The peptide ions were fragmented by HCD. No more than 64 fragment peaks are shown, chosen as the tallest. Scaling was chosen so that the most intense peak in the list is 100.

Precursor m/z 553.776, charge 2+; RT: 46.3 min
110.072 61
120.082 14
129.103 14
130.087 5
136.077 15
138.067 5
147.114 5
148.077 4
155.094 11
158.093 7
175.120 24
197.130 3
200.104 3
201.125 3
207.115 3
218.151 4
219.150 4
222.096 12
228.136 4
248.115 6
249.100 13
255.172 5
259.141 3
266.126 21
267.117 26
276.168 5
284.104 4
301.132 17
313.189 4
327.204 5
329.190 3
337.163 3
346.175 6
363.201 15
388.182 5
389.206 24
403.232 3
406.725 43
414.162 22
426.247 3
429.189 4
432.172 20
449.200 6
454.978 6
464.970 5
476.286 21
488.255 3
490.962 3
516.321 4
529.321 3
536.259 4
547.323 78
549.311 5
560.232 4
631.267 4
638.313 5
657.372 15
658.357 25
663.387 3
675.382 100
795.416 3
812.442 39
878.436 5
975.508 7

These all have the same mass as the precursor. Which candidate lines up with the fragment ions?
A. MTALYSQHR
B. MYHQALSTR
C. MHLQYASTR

Answer: B
Tally of matched b and y ions: 3 for A, 13 for B and 6 for C.

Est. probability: 99%
Peaks accounted for: 110.072 = immonium H, 136.077 = immonium Y, 158.093 = y1-NH3, 175.120 = y1, 200.104 = int. QA, 201.125 = int. LS, 259.141 = y2-NH3, 266.126 = int. HQ, 267.117 = a2, 276.168 = y2, 301.132 = int. YH, 313.189 = int. QAL, 329.190 = y6-H2O^2, 337.163 = int. HQA, 346.175 = y3-NH3, 363.201 = y3, 406.725 = y7^2, 414.162 = b3-H2O, 429.189 = int. YHQ, 432.172 = b3, 476.286 = y4, 488.255 = y8^2, 547.323 = y5, 560.232 = b4, 631.267 = b5, 657.372 = y6-H2O, 658.357 = y6-NH3, 675.382 = y6, 795.416 = y7-NH3, 812.442 = y7, 975.508 = y8